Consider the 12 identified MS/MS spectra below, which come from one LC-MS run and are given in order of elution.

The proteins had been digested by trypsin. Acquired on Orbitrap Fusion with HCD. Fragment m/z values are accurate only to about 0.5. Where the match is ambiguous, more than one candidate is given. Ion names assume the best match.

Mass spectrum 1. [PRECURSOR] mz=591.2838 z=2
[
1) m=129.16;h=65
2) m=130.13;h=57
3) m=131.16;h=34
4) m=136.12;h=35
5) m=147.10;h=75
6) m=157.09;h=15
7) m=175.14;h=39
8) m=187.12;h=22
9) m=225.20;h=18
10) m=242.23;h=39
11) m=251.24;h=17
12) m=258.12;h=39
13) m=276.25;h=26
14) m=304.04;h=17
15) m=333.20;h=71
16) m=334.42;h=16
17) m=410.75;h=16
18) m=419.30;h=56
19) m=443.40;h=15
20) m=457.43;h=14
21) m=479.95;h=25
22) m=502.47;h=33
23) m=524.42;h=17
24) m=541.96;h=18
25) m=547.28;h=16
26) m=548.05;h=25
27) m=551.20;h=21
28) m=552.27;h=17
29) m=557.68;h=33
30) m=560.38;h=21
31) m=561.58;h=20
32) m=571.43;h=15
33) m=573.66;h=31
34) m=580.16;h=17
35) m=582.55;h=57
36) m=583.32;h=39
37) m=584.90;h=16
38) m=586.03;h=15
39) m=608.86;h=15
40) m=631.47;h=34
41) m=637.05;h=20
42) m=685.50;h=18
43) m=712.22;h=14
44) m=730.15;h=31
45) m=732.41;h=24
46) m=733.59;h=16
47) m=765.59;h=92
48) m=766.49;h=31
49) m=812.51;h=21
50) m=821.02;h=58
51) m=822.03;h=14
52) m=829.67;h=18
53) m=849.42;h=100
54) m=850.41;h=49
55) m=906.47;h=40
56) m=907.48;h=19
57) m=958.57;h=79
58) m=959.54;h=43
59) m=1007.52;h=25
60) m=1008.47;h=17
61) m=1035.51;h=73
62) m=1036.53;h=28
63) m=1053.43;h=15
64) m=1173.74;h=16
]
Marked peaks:
147.10 y1+
333.20 y3+
551.20 y5+
502.47 b4+
631.47 b5+
849.42 b7+
906.47 b8+
1035.51 b9+
129.16 a1+
276.25 a2+ or y2+
1007.52 y9-H2O+ or a9+
582.55 p-H2O++
850.41 b7+ isotope
907.48 b8+ isotope
1036.53 b9+ isotope
Top candidate: RFVVECDGEK
Confidence: 90%
Not ruled out: none

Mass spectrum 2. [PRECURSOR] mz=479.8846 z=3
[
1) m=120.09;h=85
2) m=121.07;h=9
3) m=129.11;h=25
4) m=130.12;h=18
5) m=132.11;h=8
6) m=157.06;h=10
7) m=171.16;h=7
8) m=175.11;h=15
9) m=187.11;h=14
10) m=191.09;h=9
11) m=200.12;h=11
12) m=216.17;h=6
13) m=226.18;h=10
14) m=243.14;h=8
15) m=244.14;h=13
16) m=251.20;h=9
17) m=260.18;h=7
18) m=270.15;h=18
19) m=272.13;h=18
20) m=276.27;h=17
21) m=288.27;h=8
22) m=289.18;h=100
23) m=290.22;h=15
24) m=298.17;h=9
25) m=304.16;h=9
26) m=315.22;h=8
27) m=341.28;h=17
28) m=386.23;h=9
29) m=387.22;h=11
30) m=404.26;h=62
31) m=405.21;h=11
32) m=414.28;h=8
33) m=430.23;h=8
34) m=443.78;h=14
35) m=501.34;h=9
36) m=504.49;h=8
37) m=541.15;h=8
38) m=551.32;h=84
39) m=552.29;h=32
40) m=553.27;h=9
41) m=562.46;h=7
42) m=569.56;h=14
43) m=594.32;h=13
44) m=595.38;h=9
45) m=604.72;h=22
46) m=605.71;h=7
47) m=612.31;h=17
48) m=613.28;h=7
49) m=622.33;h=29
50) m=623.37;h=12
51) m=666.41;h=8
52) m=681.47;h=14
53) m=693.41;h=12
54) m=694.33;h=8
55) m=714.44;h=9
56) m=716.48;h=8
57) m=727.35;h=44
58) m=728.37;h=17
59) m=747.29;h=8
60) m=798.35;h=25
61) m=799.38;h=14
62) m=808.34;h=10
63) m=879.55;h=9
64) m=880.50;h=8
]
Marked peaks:
175.11 y1+
289.18 y2+
404.26 y3+
551.32 y4+
276.27 y4++
622.33 y5+
693.41 y6+
808.34 y7+
879.55 y8+
504.49 y9++
216.17 b3++
272.13 y2-NH3+
386.23 y3-H2O+
387.22 y3-NH3+
298.17 b2-H2O+
612.31 b5-H2O+
727.35 b6-H2O+
798.35 b7-H2O+
288.27 a2+
120.09 imm(F)
405.21 y3+ isotope
552.29 y4+ isotope
623.37 y5+ isotope
728.37 b6-H2O+ isotope
799.38 b7-H2O+ isotope
Top candidate: EWDKADAAFDNR
Confidence: 99%
Not ruled out: none
Elemental formula: C62H88N18O22
Theoretical neutral mass: 1436.6321 Da

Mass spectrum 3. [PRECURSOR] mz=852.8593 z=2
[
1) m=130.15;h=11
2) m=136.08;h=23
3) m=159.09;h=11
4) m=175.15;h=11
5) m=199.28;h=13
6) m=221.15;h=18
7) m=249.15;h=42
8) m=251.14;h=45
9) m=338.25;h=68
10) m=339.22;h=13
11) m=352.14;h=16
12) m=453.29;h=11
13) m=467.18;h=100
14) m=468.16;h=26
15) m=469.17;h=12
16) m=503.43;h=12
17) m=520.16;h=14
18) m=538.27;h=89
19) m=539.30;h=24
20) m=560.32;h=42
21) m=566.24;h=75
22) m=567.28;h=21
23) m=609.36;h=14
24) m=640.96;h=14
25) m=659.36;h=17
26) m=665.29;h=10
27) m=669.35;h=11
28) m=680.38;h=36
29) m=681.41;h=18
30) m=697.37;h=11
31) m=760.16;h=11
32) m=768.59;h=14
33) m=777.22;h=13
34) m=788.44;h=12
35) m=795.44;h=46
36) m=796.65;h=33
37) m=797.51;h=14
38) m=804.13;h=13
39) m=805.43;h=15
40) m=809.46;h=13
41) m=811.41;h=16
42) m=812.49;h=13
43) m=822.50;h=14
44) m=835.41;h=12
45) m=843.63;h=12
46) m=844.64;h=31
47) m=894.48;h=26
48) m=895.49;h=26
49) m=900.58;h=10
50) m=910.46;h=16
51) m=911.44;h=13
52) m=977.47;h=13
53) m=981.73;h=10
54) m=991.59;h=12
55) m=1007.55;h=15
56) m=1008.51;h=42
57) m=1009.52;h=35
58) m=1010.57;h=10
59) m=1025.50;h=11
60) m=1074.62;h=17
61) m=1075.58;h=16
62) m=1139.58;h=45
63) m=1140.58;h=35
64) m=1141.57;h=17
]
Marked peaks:
175.15 y1+
338.25 y2+
453.29 y3+
609.36 y5+
680.38 y6+
795.44 y7+
894.48 y8+
1008.51 y9+
1139.58 y10+
249.15 b2+
352.14 b3+
467.18 b4+
566.24 b5+
697.37 b6+
811.41 b7+
910.46 b8+
1025.50 b9+
221.15 a2+
538.27 a5+
669.35 a6+
136.08 imm(Y)
468.16 b4+ isotope
567.28 b5+ isotope
681.41 y6+ isotope
1140.58 y10+ isotope
Top candidate: [-17.0265]-QHCDVMNVDAGVDYR
Confidence: 90%
Not ruled out: none

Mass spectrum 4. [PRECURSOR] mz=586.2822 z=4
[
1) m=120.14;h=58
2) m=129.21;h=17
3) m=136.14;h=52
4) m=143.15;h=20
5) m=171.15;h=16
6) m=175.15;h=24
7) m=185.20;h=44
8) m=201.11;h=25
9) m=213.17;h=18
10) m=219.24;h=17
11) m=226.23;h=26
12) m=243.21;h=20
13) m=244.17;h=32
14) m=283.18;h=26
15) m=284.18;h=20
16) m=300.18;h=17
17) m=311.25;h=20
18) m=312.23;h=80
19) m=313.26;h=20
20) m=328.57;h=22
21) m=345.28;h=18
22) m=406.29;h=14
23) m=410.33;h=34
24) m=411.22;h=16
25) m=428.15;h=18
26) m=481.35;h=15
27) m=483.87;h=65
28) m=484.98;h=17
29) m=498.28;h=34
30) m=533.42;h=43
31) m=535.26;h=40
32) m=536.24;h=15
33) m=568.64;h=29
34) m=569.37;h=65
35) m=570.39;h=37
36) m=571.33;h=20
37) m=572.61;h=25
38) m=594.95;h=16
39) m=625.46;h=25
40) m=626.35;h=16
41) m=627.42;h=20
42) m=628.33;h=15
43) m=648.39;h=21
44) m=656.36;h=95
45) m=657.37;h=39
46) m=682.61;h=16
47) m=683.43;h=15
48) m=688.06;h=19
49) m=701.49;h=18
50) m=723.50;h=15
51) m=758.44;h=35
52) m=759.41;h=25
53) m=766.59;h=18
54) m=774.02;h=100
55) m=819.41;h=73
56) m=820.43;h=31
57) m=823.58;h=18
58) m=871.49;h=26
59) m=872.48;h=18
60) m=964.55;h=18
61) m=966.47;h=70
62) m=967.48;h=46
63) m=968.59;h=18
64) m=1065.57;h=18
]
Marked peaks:
175.15 y1+
312.23 y2+
498.28 y4+
569.37 y5+
656.36 y6+
819.41 y7+
410.33 y7++
966.47 y8+
483.87 y8++
1065.57 y9+
533.42 y9++
625.46 y11++
243.21 b2+
406.29 b3+
535.26 b4+
648.39 b5+
964.55 b8+
594.95 b10-H2O++
120.14 imm(F)
136.14 imm(Y)
536.24 b4+ isotope
657.37 y6+ isotope
820.43 y7+ isotope
967.48 y8+ isotope
Top candidate: NKYELSDNELAVFYSAADHR
Confidence: 99%
Not ruled out: none
Elemental formula: C103H152N28O35
Theoretical neutral mass: 2341.0975 Da

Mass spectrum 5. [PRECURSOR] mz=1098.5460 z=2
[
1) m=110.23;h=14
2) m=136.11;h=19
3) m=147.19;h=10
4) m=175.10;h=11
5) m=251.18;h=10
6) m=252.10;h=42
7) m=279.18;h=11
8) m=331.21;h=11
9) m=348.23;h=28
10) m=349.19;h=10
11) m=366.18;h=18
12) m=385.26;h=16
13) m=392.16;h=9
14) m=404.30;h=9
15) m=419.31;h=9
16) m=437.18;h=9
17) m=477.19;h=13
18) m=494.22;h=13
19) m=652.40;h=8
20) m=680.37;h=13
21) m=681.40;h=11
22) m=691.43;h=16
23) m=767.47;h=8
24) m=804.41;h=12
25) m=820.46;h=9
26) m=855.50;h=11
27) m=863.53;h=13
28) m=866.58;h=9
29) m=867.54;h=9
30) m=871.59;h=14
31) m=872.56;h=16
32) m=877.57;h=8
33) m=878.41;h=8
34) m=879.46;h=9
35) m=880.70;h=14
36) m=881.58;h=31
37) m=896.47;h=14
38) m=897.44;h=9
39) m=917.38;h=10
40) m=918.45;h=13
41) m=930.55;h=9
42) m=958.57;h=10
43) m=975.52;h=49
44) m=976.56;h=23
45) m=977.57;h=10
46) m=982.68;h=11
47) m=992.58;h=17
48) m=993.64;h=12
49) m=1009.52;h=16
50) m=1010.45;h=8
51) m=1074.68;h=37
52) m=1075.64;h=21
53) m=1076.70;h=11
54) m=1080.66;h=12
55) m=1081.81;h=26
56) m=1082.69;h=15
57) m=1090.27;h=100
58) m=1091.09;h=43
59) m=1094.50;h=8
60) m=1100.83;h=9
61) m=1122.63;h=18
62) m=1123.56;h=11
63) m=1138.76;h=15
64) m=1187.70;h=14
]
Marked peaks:
175.10 y1+
691.43 y6+
804.41 y7+
918.45 y8+
975.52 y9+
1074.68 y10+
1187.70 y11+
252.10 b2+
366.18 b3+
494.22 b4+
680.37 b6+
767.47 b7+
896.47 b8+
1009.52 b9+
1122.63 b10+
958.57 y9-NH3+
348.23 b3-H2O+
879.46 b8-NH3+
652.40 a6+
477.19 y4+ or b4-NH3+
897.44 b8+ isotope
976.56 y9+ isotope
1010.45 b9+ isotope
1075.64 y10+ isotope
1123.56 b10+ isotope
Top candidate: HNNQGESELIVGNLTLNMGR
Confidence: 99%
Not ruled out: none
Elemental formula: C90H150N30O32S
Theoretical neutral mass: 2195.0753 Da

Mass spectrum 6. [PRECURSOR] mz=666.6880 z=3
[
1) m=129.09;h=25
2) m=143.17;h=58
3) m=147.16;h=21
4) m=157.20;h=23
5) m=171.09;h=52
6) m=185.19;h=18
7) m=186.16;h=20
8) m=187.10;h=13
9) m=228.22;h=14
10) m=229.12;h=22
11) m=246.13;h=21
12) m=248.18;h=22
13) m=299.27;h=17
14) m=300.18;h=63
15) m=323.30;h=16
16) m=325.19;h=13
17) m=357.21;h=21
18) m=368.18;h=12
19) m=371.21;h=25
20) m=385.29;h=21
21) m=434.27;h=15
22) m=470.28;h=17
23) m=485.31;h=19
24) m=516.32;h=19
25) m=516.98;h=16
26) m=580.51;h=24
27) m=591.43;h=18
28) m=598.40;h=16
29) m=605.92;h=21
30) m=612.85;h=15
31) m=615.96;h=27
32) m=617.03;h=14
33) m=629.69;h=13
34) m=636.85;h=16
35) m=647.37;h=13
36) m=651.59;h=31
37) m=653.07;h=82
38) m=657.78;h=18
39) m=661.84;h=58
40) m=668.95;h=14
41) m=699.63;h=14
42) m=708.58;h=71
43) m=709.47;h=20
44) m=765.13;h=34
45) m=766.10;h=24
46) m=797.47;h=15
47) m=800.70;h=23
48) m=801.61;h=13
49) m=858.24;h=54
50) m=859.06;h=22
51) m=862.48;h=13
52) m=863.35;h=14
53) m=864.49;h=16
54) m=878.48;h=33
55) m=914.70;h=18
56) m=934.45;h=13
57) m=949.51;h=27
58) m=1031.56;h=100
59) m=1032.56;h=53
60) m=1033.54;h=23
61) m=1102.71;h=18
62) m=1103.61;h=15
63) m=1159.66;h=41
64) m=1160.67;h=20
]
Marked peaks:
147.16 y1+
248.18 y2+
434.27 y4+
797.47 y7+
934.45 y8+
1031.56 y9+
516.32 y9++
1102.71 y10+
1159.66 y11+
580.51 y11++
615.96 y12++
651.59 y13++
708.58 y14++
765.13 y15++
800.70 y16++
858.24 y17++
914.70 y18++
171.09 b2+
470.28 b5+
653.07 b14++
129.09 y1-H2O+
143.17 a2+
371.21 a4+
1032.56 y9+ isotope
1103.61 y10+ isotope
1160.67 y11+ isotope
Top candidate: VAIDAINAAGAPHCFLSVTK
Confidence: 90%
Not ruled out: none

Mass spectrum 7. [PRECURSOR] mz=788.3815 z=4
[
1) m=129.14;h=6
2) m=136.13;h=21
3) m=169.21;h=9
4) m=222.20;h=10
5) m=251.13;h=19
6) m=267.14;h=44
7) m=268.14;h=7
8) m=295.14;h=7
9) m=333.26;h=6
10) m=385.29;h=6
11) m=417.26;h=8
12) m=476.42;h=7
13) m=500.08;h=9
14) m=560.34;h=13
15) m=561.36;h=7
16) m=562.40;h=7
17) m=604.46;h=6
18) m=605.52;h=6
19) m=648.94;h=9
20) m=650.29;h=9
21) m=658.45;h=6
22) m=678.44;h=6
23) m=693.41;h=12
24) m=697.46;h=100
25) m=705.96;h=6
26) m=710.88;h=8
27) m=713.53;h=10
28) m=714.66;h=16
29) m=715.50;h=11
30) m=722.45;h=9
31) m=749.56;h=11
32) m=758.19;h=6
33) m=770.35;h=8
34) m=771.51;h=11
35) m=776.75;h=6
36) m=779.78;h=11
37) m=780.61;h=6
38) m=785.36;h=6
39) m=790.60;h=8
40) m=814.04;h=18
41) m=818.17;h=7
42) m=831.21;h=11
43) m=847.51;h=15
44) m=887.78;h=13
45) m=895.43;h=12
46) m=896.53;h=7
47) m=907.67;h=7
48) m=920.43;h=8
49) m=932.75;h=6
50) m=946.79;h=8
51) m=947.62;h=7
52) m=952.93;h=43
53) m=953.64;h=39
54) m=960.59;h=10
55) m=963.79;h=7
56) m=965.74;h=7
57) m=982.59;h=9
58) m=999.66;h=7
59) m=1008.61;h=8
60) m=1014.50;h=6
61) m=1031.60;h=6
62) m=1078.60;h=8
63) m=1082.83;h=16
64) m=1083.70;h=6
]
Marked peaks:
417.26 y4+
693.41 y6+
895.43 y8+
1008.61 y9+
963.79 y18++
1082.83 y20++
952.93 y26+++
295.14 b2+
129.14 y1-H2O+
267.14 a2+
887.78 y24+++ or b16-H2O++
136.13 imm(Y)
Top candidate: MYPVDLHMHTVASTHAYSTLSDYIAQAK
Confidence: 90%
Not ruled out: none
Elemental formula: C140H212N36O43S2
Theoretical neutral mass: 3149.4950 Da

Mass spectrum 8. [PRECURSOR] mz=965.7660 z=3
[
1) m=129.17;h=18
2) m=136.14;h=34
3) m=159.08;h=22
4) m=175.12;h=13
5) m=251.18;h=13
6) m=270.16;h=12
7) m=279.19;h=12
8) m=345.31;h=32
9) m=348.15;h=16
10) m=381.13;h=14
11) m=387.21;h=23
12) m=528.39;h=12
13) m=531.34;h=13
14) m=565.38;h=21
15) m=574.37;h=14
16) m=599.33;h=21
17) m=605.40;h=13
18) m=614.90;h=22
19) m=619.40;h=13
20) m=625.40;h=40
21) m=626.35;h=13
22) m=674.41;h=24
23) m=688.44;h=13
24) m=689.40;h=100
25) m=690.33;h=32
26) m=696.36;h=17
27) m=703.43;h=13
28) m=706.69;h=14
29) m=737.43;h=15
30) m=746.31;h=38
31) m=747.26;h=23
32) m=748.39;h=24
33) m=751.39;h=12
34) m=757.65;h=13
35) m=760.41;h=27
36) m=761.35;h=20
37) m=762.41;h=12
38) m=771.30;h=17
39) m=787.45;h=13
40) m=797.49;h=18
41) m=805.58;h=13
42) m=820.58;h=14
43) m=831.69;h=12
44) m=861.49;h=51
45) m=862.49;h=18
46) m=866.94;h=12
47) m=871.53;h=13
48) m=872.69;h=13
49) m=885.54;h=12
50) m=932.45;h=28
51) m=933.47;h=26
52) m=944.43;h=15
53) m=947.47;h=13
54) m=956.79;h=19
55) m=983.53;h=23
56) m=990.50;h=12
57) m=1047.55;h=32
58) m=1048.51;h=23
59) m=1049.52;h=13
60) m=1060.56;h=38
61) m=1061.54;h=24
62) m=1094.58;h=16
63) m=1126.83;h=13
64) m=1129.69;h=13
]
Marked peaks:
175.12 y1+
689.40 y6+
345.31 y6++
760.41 y7+
861.49 y8+
990.50 y9+
1047.55 y10+
387.21 b3+
599.33 b5+
932.45 b7+
1060.56 b8+
674.41 b11++
944.43 b17-H2O++
129.17 a1+
574.37 y5-H2O+ or b9++
737.43 b13-H2O++ or y14-H2O++
159.08 imm(W)
690.33 y6+ isotope
862.49 y8+ isotope
1048.51 y10+ isotope
1061.54 b8+ isotope
Top candidate: RDDPDFWQSVTGSVEEGETAPQAAM[+15.9949]R
Confidence: 99%
Not ruled out: none
Elemental formula: C121H183N35O46S
Theoretical neutral mass: 2894.2777 Da

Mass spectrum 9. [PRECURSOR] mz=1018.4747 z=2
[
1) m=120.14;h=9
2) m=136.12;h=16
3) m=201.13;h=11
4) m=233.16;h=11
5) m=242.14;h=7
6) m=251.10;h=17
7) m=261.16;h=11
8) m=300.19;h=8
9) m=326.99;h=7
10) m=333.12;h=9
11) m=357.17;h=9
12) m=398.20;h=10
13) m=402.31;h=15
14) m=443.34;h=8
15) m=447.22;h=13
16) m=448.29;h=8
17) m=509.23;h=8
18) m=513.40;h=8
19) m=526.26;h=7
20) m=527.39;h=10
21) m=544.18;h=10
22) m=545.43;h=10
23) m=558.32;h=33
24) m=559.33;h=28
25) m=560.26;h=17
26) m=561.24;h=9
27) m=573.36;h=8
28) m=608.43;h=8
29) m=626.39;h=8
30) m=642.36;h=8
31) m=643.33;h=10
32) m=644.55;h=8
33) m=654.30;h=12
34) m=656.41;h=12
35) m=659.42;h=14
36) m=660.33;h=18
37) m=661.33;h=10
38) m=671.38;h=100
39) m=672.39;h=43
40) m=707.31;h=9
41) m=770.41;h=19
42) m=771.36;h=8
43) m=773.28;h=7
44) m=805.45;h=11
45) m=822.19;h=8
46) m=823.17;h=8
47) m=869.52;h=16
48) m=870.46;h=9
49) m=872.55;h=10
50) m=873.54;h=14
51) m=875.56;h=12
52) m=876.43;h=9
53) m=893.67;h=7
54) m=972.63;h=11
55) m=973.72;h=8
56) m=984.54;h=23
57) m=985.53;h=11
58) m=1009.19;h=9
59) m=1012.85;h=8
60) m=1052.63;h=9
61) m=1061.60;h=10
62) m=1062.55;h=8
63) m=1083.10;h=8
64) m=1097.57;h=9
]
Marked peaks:
402.31 y3+
671.38 y6+
770.41 y7+
869.52 y8+
984.54 y9+
1097.57 y10+
544.18 b6+
707.31 b7+
654.30 y6-NH3+
398.20 b5-H2O+
526.26 b6-H2O+
136.12 imm(Y)
672.39 y6+ isotope
771.36 y7+ isotope
870.46 y8+ isotope
985.53 y9+ isotope
Top candidate: GSAEAQYCELDVVPGDLNR
Confidence: 90%
Not ruled out: none

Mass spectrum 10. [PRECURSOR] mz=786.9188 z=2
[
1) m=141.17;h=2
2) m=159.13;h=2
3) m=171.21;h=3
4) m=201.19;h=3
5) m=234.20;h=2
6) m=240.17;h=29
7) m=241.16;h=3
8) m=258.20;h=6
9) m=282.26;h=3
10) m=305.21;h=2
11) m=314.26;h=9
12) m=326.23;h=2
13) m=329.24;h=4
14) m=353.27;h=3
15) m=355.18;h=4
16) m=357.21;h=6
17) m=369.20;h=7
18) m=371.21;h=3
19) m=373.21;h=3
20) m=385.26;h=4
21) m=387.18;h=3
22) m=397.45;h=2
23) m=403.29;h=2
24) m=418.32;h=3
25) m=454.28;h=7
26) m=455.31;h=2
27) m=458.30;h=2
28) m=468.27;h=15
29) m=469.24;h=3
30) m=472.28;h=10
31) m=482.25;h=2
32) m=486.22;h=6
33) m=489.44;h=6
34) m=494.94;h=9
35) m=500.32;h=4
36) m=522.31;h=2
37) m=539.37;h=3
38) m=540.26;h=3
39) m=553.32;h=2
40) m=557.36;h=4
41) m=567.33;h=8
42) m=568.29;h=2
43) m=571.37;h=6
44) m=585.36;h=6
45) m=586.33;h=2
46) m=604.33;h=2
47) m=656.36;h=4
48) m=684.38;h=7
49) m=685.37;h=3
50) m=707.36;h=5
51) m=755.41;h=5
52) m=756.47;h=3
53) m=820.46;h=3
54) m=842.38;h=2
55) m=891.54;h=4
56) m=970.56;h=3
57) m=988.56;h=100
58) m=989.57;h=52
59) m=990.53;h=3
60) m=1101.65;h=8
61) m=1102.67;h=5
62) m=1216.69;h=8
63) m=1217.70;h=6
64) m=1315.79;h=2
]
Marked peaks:
234.20 y2+
305.21 y3+
418.32 y4+
489.44 y5+
604.33 y6+
707.36 y7+
820.46 y8+
891.54 y9+
988.56 y10+
494.94 y10++
1101.65 y11+
1216.69 y12+
1315.79 y13+
159.13 b2+
258.20 b3+
357.21 b4+
472.28 b5+
585.36 b6+
970.56 y10-H2O+
141.17 b2-H2O+
240.17 b3-H2O+
454.28 b5-H2O+
567.33 b6-H2O+
329.24 a4+
557.36 a6+
455.31 b5-H2O+ isotope
989.57 y10+ isotope
1102.67 y11+ isotope
1217.70 y12+ isotope
Top candidate: GTVVDIPALCDALASK
Confidence: 90%
Not ruled out: none

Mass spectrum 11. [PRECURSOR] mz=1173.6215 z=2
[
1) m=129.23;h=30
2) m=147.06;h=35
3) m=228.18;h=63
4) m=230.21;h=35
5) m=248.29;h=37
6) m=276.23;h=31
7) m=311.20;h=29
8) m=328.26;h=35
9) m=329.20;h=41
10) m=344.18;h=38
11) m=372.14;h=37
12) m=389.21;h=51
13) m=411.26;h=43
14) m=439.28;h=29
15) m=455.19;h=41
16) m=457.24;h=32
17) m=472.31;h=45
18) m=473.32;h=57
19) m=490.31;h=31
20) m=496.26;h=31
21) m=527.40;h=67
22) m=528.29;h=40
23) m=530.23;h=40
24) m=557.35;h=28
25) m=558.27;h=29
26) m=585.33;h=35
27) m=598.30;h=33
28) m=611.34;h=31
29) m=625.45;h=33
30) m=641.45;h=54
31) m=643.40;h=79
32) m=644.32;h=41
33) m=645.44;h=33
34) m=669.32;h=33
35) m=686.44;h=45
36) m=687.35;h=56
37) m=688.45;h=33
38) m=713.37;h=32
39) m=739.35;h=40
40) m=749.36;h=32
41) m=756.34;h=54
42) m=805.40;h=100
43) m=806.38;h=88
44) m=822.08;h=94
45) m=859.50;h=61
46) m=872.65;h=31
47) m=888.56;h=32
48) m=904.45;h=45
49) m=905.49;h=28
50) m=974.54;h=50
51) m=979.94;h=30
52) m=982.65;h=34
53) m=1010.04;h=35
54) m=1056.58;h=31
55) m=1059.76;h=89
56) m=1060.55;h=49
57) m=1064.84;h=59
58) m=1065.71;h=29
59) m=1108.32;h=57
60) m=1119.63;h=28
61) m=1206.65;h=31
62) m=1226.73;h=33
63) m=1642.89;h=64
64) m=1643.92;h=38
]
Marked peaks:
147.06 y1+
527.40 y5+
641.45 y6+
859.50 y8+
974.54 y9+
1642.89 y16+
822.08 y16++
276.23 b2+
389.21 b3+
490.31 b4+
129.23 y1-H2O+
228.18 y2-H2O+
472.31 b4-H2O+
585.33 b5-H2O+
686.44 b6-H2O+
687.35 b6-NH3+
248.29 a2+
872.65 y17++ or b8+
1643.92 y16+ isotope
Top candidate: QFLTLTPAGEQSVDFANPLAVK
Confidence: 90%
Not ruled out: none
Elemental formula: C107H168N26O33
Theoretical neutral mass: 2345.2267 Da

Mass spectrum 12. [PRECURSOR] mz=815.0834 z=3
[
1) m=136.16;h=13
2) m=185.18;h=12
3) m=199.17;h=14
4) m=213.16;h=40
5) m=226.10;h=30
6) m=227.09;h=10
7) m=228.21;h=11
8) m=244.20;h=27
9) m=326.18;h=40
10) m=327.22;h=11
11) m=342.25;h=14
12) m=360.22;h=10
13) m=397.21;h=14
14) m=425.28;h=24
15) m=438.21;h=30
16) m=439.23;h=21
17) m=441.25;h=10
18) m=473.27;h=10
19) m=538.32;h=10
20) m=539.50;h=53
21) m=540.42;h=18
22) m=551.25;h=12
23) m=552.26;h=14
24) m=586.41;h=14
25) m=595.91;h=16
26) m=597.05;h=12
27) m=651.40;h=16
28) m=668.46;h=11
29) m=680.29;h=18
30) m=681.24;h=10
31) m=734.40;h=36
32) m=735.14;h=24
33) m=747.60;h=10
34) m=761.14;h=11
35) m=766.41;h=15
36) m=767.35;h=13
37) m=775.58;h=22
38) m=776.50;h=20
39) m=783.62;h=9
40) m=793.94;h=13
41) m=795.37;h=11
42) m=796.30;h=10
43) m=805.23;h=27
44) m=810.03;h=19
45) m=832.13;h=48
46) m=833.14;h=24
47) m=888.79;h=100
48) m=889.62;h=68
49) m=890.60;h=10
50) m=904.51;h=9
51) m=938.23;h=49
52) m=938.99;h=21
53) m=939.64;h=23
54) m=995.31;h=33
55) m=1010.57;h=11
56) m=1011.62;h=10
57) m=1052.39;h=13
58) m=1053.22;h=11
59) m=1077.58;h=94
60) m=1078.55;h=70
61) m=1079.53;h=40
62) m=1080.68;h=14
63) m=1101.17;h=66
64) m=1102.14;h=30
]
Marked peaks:
680.29 y6+
795.37 y7+
1077.58 y10+
539.50 y10++
595.91 y11++
775.58 y14++
832.13 y15++
888.79 y16++
938.23 y17++
1052.39 y19++
734.40 y20+++
244.20 b2+
668.46 b6+
761.14 b14++
226.10 b2-H2O+
438.21 b4-H2O+
551.25 b5-H2O+
552.26 b5-NH3+
681.24 y6+ isotope
1078.55 y10+ isotope
Top candidate: ENPDLVLLDIMLPGKDGMTICR
Confidence: 90%
Not ruled out: none